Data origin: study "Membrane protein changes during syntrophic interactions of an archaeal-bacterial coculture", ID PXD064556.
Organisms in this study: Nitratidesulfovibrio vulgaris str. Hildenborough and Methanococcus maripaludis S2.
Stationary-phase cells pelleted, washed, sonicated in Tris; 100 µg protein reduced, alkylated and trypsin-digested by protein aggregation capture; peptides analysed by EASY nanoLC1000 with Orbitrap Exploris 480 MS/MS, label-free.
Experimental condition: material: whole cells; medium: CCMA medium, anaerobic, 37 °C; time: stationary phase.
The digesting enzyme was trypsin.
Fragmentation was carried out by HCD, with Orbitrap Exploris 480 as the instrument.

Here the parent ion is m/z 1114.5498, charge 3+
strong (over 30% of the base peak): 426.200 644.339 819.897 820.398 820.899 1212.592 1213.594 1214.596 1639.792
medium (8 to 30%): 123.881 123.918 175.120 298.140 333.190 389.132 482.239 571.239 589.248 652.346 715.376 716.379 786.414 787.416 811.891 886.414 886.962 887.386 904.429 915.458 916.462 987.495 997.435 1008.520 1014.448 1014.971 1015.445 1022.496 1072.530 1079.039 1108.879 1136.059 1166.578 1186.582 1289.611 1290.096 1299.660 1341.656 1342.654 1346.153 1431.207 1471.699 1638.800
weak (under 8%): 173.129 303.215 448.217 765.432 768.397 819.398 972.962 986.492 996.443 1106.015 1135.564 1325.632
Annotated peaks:
y1 +R: 175.120
y2 +K: 303.215
y9: 1072.530
y10 +N: 1186.582
y11 +L: 1299.660
y13^2+ +HV: 768.397
b5: 482.239
b7 +GI: 652.346
b8 +I: 765.432
b21^2+: 1135.564
b23^2+ +PG: 1212.592
y21-H2O^2+: 1214.596
b25-H2O^2+: 1325.632
precursor-NH3^3+: 1108.879
b21^2+ 13C: 1136.059
Candidate: IGSSHGIIMDNSDKDHVHVLNPGEDEIEKR 90%
Chemical formula: C140H225N43O50S | Calculated mass: 3340.6106 Da | Error: +5.1 ppm | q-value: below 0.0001 | Protein: Uncharacterized protein (MMP0760, Q6LZ69) | Protein positions: 9-38 | Observed mass: 3340.628 Da | Stretches of unproven order: I1-H5, G6-I7, M9-V17, H18-V19, P22-G23, E24-E28
Probably mixed in: SISDGEPAEQPEAEAAPVDASR (2+, m/z 1113.52): y3 333.190, y4 448.217, b6 589.248, y6 644.339, y7 715.376, y8 786.414, y9 915.458, y10 986.492, b10 1014.448